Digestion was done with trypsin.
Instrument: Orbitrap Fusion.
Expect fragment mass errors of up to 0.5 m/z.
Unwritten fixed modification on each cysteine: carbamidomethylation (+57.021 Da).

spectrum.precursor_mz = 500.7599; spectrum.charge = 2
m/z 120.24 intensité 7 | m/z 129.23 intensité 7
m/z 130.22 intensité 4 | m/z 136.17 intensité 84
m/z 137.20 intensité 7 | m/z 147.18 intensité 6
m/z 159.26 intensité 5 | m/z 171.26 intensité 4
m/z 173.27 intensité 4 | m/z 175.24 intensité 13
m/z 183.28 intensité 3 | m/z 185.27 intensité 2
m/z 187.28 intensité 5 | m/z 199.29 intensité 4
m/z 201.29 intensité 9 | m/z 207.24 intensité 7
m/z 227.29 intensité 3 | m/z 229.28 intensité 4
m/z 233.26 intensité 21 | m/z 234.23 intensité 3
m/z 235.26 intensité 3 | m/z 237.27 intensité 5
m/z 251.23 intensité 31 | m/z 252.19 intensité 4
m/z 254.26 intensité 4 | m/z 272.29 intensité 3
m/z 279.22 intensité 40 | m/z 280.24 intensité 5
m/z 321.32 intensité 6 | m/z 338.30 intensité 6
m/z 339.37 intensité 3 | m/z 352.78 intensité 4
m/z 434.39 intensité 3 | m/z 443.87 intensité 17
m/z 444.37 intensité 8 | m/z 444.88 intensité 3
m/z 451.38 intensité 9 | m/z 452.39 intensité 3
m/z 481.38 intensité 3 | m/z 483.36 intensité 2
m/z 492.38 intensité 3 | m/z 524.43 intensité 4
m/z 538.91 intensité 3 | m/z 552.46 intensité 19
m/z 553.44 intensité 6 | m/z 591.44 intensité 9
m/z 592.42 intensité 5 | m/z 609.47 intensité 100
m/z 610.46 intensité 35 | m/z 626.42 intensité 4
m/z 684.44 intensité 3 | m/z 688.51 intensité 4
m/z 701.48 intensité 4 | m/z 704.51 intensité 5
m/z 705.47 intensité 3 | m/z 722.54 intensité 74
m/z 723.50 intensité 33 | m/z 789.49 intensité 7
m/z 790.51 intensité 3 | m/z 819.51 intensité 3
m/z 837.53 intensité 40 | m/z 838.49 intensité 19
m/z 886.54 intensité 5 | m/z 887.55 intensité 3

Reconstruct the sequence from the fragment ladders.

A precursor at m/z 500.7599 with charge 2+ means a neutral mass of 999.505 Da.

y series, C-terminal end first, starting from the mass of water plus a proton (19.018):
y1 175.24: +156.22 = R
y2 338.30: +163.06 = Y
y3 451.38: +113.08 = L/I
y4 552.46: +101.08 = T
y5 609.47: +57.01 = G
y6 722.54: +113.07 = L/I
y7 837.53: +114.99 = D
Last y ion to whole peptide (MH+): 162.98 = Y

With a calculated mass of 999.503 Da, YDIGTLYR is the matched peptide. Caveat: nothing in these steps tells L from I.

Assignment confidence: 99%
Identified fragments:
ion	m/z
y1	175.24
a2	251.23
b2	279.22
y2-NH3	321.32
y2	338.30
y3-NH3	434.39
y3	451.38
y3 isotope	452.39
y4	552.46
y4 isotope	553.44
y5-H2O	591.44
y5	609.47
y5 isotope	610.46
y6-H2O	704.51
y6	722.54
y6 isotope	723.50
y7-H2O	819.51
y7	837.53
y7 isotope	838.49